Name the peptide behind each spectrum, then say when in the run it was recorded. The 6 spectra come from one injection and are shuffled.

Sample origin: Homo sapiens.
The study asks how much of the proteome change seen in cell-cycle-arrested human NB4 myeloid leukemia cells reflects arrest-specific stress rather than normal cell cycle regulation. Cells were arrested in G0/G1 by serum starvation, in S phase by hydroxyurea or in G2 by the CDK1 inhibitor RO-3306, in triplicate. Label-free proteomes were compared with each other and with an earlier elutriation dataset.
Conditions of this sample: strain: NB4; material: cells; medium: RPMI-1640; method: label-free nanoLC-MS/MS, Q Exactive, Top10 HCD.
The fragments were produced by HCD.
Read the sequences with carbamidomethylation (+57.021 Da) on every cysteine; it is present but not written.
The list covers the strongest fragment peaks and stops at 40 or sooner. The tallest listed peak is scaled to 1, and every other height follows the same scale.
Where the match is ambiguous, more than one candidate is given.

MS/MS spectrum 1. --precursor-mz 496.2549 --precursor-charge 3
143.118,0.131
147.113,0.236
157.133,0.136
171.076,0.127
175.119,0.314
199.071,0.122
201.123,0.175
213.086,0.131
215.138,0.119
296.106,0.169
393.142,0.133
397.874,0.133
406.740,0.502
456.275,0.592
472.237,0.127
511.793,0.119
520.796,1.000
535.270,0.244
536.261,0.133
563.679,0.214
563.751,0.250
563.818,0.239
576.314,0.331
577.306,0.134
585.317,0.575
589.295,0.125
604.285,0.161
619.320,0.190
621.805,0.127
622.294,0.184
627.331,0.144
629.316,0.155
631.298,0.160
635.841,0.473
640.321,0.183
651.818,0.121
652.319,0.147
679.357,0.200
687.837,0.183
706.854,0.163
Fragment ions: 175.119 (y1 +R), 406.740 (y7^2), 456.275 (y8^2 +V), 520.796 (y9^2 +E), 585.317 (y10^2 +E), 635.841 (y11^2 +T), 679.357 (y12^2 +S), 511.793 (y9-18^2), 576.314 (y10-18^2), 627.331 (y11-17^2), 199.071 (b2-18), 201.123 (int(SL))
Peptide call: ESTEEVSSLRPPR (99%)
Eluted at 44.1 min

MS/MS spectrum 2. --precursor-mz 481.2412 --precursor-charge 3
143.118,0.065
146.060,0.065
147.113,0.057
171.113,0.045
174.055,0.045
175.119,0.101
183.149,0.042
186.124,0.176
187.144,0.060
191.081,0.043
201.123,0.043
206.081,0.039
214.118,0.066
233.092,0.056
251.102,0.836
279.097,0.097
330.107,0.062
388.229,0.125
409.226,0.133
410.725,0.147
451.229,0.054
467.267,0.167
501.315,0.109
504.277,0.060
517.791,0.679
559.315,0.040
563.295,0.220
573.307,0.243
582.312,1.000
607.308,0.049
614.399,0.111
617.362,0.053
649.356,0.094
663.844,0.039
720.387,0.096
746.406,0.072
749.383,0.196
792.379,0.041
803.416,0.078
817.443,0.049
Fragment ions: 175.119 (y1 +R), 563.295 (y5), 410.725 (y7^2 +TR), 467.267 (y8^2 +L), 517.791 (y9^2 +T), 582.312 (y10^2 +E), 663.844 (y11^2 +Y), 279.097 (b2 +DY), 803.416 (y7-17), 573.307 (y10-18^2), 251.102 (a2)
Peptide call: DYETLTRPFSGR (99%)
Eluted at 60.0 min

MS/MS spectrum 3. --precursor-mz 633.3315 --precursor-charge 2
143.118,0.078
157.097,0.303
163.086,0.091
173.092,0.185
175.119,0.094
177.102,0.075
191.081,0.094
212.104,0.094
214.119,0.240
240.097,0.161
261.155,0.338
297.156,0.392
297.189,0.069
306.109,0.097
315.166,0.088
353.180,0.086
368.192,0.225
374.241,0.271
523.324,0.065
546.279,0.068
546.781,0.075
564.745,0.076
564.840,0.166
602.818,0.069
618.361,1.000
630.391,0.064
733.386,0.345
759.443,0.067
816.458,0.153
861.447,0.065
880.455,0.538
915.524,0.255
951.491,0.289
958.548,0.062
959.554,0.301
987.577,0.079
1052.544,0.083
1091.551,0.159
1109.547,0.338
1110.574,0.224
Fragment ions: 261.155 (y3 +GGK), 374.241 (y4 +L), 618.361 (y6 +PF), 733.386 (y7 +D), 880.455 (y8 +F), 951.491 (y9 +A), 1052.544 (y10 +T), 157.097 (b1 +(carb)-L), 214.119 (b2 +G), 315.166 (b3 +T), 1091.551 (y11-18), 546.279 (y11-18^2), 297.156 (b3-18), 368.192 (b4-18), 173.092 (int(TA)), 546.781 (y11-18^2 M+1)
Peptide call: (carb)-LGTAFDPFLGGK (99%)
Eluted at 112.7 min

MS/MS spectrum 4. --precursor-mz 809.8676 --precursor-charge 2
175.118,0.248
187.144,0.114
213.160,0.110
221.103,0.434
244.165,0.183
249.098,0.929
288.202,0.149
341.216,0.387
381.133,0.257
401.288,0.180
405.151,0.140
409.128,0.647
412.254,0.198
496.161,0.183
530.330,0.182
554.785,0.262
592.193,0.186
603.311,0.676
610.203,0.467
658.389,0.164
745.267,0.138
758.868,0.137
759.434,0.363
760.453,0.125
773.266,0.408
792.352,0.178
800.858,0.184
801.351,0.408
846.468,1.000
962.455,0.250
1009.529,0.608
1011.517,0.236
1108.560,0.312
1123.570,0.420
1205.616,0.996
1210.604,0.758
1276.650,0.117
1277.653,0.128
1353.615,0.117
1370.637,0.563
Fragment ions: 175.118 (y1 +R), 288.202 (y2 +L), 401.288 (y3 +L), 530.330 (y4 +E), 658.389 (y5 +Q), 759.434 (y6 +T), 846.468 (y7 +S), 1009.529 (y8 +Y), 1123.570 (y9 +N), 1210.604 (y10 +S), 1370.637 (y11 +C), 249.098 (b2 +(pyro)-QH), 409.128 (b3 +C), 496.161 (b4 +S), 610.203 (b5 +N), 773.266 (b6 +Y), 1353.615 (y11-17), 592.193 (b5-18), 221.103 (a2), 381.133 (a3), 745.267 (a6), 800.858 (parent-18^2), 801.351 (parent-17^2)
Peptide call: (pyro)-QHCSNYSTQELLR (99%)
Eluted at 57.4 min

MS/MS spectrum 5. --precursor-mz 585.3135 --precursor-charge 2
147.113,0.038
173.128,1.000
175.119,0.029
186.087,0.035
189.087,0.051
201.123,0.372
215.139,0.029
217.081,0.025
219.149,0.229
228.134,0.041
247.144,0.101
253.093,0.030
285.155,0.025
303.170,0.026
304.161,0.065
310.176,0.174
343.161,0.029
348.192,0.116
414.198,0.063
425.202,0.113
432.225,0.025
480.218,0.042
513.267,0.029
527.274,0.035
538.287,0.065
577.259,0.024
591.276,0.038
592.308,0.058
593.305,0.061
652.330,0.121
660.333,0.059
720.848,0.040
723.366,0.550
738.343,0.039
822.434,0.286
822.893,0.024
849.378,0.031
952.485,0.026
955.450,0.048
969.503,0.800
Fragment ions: 147.113 (y1 +K), 310.176 (y2 +Y), 425.202 (y3 +D), 538.287 (y4 +L), 652.330 (y5 +N), 723.366 (y6 +A), 822.434 (y7 +V), 969.503 (y8 +F), 201.123 (b2 +TV), 348.192 (b3 +F), 952.485 (y8-17), 173.128 (a2), 186.087 (int(AN)), 219.149 (int(VF-28)), 228.134 (int(NL)), 247.144 (int(VF)), 285.155 (int(VAN)), 343.161 (int(NLD)), 414.198 (int(ANLD)), 432.225 (int(FVAN))
Peptide call: TVFVANLDYK (99%)
Eluted at 68.3 min

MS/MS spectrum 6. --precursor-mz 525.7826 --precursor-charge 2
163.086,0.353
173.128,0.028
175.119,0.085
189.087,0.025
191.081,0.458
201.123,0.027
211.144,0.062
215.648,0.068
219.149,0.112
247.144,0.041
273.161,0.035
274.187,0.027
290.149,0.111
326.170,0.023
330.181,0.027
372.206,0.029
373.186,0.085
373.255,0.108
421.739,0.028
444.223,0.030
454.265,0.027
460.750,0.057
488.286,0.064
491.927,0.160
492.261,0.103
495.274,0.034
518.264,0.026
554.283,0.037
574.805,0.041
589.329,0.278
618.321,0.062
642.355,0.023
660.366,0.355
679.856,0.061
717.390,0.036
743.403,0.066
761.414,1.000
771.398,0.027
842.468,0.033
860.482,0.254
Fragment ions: 175.119 (y1 +R), 274.187 (y2 +V), 373.255 (y3 +V), 488.286 (y4 +D), 589.329 (y5 +T), 660.366 (y6 +A), 761.414 (y7 +T), 860.482 (y8 +V), 191.081 (b1 +(carb)-F), 290.149 (b2 +V), 642.355 (y6-18), 743.403 (y7-18), 372.206 (y7-18^2), 842.468 (y8-18), 421.739 (y8-18^2), 373.186 (b3-18), 444.223 (b4-18), 163.086 (a1), 173.128 (int(VT-28)), 201.123 (int(VT))
Peptide call: (carb)-FVTATDVVR (99%)
Eluted at 83.8 min